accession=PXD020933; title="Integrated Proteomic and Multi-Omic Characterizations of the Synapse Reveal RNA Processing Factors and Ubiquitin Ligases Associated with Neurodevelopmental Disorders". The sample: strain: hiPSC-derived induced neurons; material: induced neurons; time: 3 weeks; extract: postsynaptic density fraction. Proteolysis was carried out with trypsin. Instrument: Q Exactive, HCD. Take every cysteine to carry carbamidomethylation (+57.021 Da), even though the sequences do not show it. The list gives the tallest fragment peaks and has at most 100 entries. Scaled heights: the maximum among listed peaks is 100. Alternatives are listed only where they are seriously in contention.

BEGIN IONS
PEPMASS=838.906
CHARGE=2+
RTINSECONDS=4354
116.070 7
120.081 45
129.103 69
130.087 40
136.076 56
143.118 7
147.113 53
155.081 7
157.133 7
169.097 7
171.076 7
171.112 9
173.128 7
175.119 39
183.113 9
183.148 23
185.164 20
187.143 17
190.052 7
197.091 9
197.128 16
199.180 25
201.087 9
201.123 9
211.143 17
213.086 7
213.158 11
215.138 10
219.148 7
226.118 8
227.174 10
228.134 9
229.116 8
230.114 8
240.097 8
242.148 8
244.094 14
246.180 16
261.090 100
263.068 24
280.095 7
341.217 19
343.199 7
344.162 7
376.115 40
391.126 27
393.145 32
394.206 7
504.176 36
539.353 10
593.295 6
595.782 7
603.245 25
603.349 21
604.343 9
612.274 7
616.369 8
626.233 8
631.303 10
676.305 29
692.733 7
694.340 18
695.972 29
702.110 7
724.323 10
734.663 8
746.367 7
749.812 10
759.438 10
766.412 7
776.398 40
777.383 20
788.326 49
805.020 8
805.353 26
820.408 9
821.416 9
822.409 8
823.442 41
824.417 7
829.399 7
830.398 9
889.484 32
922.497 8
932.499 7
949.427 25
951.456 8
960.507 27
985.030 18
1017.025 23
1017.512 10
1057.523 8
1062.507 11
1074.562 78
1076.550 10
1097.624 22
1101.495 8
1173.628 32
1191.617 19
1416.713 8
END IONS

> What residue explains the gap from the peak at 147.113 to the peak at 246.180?
Delta = 99.067; match: valine (V) (residue mass 99.068).

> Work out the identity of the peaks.
147.11 y1; 246.18 y2; 616.37 y5; 776.40 y6; 889.48 y7; 1074.56 y9; 1173.63 y10; 1416.71 y12; 261.09 b2; 376.12 b3; 504.18 b4; 603.25 b5; 788.33 b7; 129.10 y1-H2O; 130.09 y1-NH3; 197.09 b2-CH4SO; 724.32 b7-CH4SO; 830.40 precursor-NH3²⁺; 341.22 internal QLV; 391.13 internal M(+15.99)DQ

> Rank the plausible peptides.
1. (+42.01)-AM(+15.99)DQVNALCEQLVK, probability 99%